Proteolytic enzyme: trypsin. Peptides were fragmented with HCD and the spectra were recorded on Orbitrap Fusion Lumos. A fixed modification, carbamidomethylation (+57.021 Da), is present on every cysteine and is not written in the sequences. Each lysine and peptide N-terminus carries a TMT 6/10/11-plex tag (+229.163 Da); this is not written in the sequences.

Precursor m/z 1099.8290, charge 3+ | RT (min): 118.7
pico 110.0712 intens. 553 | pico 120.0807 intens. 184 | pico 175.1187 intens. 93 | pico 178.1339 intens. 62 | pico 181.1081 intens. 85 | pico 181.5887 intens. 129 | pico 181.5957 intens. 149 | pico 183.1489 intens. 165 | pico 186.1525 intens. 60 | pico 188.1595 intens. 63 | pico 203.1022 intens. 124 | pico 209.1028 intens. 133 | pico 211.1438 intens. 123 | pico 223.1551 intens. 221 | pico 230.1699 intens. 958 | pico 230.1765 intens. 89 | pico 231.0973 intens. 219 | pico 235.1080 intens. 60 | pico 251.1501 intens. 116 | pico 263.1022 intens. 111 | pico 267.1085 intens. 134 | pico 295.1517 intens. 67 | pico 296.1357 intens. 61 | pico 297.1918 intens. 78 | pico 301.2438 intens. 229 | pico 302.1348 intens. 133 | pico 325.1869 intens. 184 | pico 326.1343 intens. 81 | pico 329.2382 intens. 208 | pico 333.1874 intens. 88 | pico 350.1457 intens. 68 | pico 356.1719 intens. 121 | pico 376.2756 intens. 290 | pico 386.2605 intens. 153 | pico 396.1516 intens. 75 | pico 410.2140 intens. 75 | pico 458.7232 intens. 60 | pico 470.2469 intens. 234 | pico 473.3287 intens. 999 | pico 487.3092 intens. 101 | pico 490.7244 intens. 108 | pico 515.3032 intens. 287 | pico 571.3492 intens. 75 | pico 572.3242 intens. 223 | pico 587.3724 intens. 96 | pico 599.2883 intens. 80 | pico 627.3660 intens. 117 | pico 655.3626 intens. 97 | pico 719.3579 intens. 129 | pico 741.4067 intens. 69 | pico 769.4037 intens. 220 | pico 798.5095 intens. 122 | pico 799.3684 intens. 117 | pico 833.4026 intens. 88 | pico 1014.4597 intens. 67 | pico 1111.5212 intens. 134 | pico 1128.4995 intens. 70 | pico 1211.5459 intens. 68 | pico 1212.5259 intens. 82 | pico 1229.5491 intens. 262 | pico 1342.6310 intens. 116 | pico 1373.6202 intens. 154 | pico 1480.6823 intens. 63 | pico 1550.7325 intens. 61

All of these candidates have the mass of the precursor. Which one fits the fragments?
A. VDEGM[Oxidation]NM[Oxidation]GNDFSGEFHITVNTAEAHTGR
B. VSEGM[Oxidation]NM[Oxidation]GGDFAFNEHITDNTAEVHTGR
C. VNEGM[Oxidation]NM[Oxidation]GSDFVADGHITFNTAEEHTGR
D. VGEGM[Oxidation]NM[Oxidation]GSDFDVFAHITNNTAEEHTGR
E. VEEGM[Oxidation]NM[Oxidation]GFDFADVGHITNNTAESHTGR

It's D: VGEGM[Oxidation]NM[Oxidation]GSDFDVFAHITNNTAEEHTGR.

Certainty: 99%
Identified fragments:
230.1699,whole tag
110.0712,imm. H
515.3032,b3
1229.5491,y11
470.2469,y4
301.2438,a1
572.3242,b4
769.4037,b6-CH4SO
329.2382,b1
120.0807,imm. F
386.2605,b2
302.1348,internal TAE
719.3579,b5
356.1719,internal FAH
799.3684,y7
1342.6310,y12
487.3092,a3
655.3626,b5-CH4SO
175.1187,y1
333.1874,y3
833.4026,b6
1212.5259,y11-NH3
599.2883,y5
396.1516,internal EEH
1128.4995,y10
1211.5459,y11-H2O
1014.4597,y9
296.1357,internal HTG
1550.7325,y14